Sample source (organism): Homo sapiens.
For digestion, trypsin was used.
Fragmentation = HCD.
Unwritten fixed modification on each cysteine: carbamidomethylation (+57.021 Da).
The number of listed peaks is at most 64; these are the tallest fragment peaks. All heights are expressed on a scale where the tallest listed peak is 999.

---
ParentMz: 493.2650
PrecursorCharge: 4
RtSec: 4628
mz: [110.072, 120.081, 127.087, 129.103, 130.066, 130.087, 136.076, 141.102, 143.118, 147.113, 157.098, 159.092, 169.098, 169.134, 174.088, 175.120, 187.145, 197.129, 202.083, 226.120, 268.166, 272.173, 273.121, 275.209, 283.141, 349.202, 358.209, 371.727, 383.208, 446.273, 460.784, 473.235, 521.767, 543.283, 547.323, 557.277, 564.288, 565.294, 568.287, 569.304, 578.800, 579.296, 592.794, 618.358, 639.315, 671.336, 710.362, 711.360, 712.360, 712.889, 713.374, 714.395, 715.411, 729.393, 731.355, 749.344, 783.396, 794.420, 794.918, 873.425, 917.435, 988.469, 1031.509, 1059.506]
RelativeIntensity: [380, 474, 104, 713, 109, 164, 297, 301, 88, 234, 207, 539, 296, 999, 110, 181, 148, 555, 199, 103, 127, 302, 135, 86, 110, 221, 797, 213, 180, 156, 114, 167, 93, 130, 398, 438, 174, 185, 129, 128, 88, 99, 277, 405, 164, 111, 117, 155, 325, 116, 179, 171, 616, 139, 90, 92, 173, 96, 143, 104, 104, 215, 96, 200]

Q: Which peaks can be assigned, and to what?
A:
| m/z | ion |
|---|---|
| 147.11 | y1 +K |
| 275.21 | y2 +K |
| 446.27 | y4 +GN |
| 547.32 | y5 +T |
| 618.36 | y6 +A |
| 715.41 | y7 +P |
| 358.21 | y7^2+ |
| 712.89 | y15^2+ |
| 794.42 | y16^2+ +Y |
| 197.13 | b2 +PV |
| 383.21 | b3 +W |
| 473.24 | b8^2+ |
| 521.77 | b9^2+ +P |
| 557.28 | b10^2+ +A |
| 592.79 | b11^2+ +A |
| 712.36 | b14^2+ +APA |
| 129.10 | y1-H2O |
| 130.09 | y1-NH3 |
| 349.20 | y7-H2O^2+ |
| 169.13 | a2 |
| 141.10 | internal PA-CO |
| 169.10 | internal PA |
| 273.12 | internal TGN |
| 569.30 | internal PATGNK |
| 136.08 | Y immonium |
| 159.09 | W immonium |
| 794.92 | y16^2+ iso1 |

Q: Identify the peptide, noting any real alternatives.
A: PVWYAGRDPAAAPATGNKK
Chance of being right: 99%

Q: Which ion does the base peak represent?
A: m/z: 169.134 | Ion: a2 | Description: the first 2 residues (PV), charge 1+, minus CO

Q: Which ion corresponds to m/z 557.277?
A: m/z 557.277 is due to b10^2+, that is, the first 10 residues (PVWYAGRDPA), charge 2+.